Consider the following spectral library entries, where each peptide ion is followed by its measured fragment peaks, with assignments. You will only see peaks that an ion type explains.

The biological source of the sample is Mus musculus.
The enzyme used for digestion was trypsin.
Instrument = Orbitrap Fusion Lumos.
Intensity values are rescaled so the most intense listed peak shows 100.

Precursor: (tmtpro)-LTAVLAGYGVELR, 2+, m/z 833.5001
[136.077, 73] [Y immonium] [158.093, 16] [y1-NH3] [175.120, 100] [y1] [288.203, 80] [y2] [305.217, 61] [tag ion] [390.305, 49] [a1] [418.302, 59] [b1] [519.349, 25] [b2]
[590.391, 42] [b3] [689.453, 38] [b4] [802.536, 23] [b5] [930.597, 22] [b7] [1248.699, 28] [y12]
Posterior probability: 0.99

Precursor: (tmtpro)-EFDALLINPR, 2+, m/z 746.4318
[102.056, 24] [E immonium] [112.088, 14] [R-NH3 immonium] [120.081, 85] [F immonium] [175.120, 52] [y1] [255.146, 37] [y2-NH3] [272.173, 41] [y2] [305.217, 45] [tag ion] [369.188, 19] [y3-NH3]
[386.213, 14] [y3] [696.354, 24] [b3] [767.402, 26] [b4] [796.507, 100] [y7] [880.475, 31] [b5] [993.563, 17] [b6] [1058.597, 15] [y9]
Posterior probability: 0.99

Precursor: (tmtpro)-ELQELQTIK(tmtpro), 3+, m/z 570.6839
[101.071, 29] [Q immonium] [102.055, 24] [E immonium] [187.145, 8] [TI-CO internal] [197.130, 6] [TI-H2O internal] [212.104, 9] [QT-H2O internal] [215.141, 4] [TI internal] [230.116, 3] [QT internal] [240.099, 2] [QE-H2O internal]
[242.151, 8] [LQ internal] [258.109, 5] [QE internal] [305.215, 10] [tag ion] [371.193, 3] [LQE internal] [406.265, 4] [a1] [434.259, 64] [b1] [451.322, 91] [y1] [519.353, 6] [a2]
[529.331, 6] [b2-H2O] [547.343, 67] [b2] [564.404, 36] [y2] [647.413, 11] [a3] [657.394, 3] [b3-H2O] [665.455, 34] [y3] [675.403, 71] [b3] [775.497, 4] [y4-H2O]
[787.420, 5] [b4-NH3] [793.517, 9] [y4] [804.446, 100] [b4] [889.540, 5] [a5] [917.531, 15] [b5] [1045.580, 2] [b6]
Posterior probability: 0.99

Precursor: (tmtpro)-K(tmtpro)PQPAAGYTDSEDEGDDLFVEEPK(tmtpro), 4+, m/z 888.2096
[102.056, 5] [E immonium] [120.081, 29] [F immonium] [136.076, 7] [Y immonium] [201.123, 6] [DL-CO internal] [217.082, 3] [TD internal] [219.149, 7] [FV-CO internal] [229.117, 5] [DL internal] [241.084, 5] [EE-H2O internal]
[245.077, 8] [ED internal] [247.145, 5] [FV internal] [259.094, 3] [EE internal] [274.691, 16] [y2(2+)] [288.085, 3] [GDD internal] [305.217, 14] [tag ion] [369.262, 8] [b1(2+)] [417.128, 6] [DEGD internal]
[451.322, 24] [y1] [481.818, 27] [b3(2+)] [548.375, 100] [y2] [565.866, 24] [b5(2+)] [601.388, 21] [b6(2+)] [629.894, 28] [b7(2+)] [659.403, 9] [y3-H2O] [677.415, 11] [y3]
[711.424, 23] [b8(2+)] [737.520, 31] [b1] [761.946, 15] [b9(2+)] [788.443, 4] [y4-H2O] [806.462, 20] [y4] [819.465, 26] [b10(2+)] [854.460, 6] [b11-NH3(2+)] [862.976, 10] [b11(2+)]
[905.536, 8] [y5] [918.483, 7] [b12-H2O(2+)] [927.505, 18] [b12(2+)] [962.630, 11] [b3] [985.011, 11] [b13(2+)] [1052.587, 4] [y6] [1135.543, 4] [b16(2+)] [1193.087, 13] [b17(2+)]
Posterior probability: 0.99